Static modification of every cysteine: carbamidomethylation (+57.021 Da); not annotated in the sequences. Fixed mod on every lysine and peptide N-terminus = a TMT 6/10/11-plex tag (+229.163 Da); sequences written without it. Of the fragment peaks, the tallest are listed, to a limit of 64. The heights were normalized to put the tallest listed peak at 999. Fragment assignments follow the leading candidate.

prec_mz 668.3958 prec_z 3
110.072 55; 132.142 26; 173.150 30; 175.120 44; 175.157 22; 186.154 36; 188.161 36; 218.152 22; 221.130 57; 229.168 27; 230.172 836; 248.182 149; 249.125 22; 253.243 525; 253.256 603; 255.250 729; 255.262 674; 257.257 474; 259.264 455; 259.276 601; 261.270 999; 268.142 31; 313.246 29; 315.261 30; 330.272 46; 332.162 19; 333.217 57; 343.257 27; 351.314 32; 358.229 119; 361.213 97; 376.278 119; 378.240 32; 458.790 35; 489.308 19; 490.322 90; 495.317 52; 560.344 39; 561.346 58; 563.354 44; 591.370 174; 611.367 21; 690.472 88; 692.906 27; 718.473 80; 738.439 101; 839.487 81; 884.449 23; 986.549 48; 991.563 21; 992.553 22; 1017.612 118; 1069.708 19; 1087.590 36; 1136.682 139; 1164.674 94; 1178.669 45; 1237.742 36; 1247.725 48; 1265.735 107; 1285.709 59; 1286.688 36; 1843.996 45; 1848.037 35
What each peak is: 230.172 (whole tag), 591.370 (y_3+), 376.278 (y_1+), 1017.612 (b_5+), 1265.735 (b_7+), 738.439 (y_4+), 361.213 (b_1+), 490.322 (y_2+), 690.472 (a_2+), 839.487 (y_5+), 718.473 (b_2+), 1285.709 (y_9+), 333.217 (a_1+), 986.549 (y_6+), 1247.725 (b_7-H2O+), 1237.742 (a_7+), 458.790 (b_4++)
Peptide candidates: {"MKPTTFTFTNK": 0.99}
PTMs: only the fixed ones | Precursor mass error: +6.3 ppm | Bond coverage: 9 of 10 | Source protein: Peroxisomal multifunctional enzyme type 2 (MGAL_10B024221, A0A8B6HP91) | Position in protein: 325-335 | Organism: Mytilus galloprovincialis | Measured neutral mass: 2002.166 Da | Residues whose order the peaks leave open: P3-T4

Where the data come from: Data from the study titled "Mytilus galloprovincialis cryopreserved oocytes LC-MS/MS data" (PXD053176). This sample is of Mytilus galloprovincialis origin. Sample conditions: material: oocytes; multiplexed conditions: seawater control, DMSO 1.5 M, ethylene glycol 1.5 M, each cryoprotectant with flash freezing or monitored slow freezing; fraction: 8. Enzymatic digestion was performed using trypsin. Acquisition instrument: LTQ Orbitrap Elite.